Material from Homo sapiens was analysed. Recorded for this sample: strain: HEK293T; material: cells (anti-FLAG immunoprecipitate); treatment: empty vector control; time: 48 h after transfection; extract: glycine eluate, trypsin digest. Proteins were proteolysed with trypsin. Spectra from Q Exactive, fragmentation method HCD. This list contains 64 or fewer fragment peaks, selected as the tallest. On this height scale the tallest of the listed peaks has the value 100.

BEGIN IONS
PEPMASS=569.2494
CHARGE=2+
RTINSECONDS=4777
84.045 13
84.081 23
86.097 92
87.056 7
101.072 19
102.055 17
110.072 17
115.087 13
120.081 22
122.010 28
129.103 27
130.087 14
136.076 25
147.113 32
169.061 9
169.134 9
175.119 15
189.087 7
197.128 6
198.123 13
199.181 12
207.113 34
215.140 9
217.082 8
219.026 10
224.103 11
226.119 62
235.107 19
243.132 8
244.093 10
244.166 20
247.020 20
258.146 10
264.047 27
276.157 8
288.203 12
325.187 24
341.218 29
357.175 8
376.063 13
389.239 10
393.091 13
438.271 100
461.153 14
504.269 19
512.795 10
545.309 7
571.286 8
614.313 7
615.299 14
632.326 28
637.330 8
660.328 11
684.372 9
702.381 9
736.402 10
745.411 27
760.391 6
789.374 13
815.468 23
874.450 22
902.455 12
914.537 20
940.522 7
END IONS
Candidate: C(mmts)NELQDIEK
Certainty: 0.99
Runners-up: none found
Monoisotopic mass: 1136.4842 Da | Backbone bonds with an ion: 7 of 8 | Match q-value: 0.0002 | Observed mass: 1136.484 Da | Order taken from the database: C1-N2
Peak labels:
- 86.097: immonium L/I
- 147.113: y1
- 122.010: a1
- 632.326: y5
- 264.047: b2
- 129.103: y1-H2O
- 745.411: y6
- 84.081: immonium K-NH3
- 874.450: y7
- 247.020: b2-NH3
- 504.269: y4
- 101.072: immonium Q
- 102.055: immonium E
- 615.299: y5-NH3
- 130.087: y1-NH3
- 393.091: b3
- 84.045: immonium E-H2O
- 376.063: b3-NH3
- 389.239: y3
- 258.146: y2-H2O
- 276.157: y2
- 357.175: int(NEL)
- 614.313: y5-H2O
- 87.056: immonium N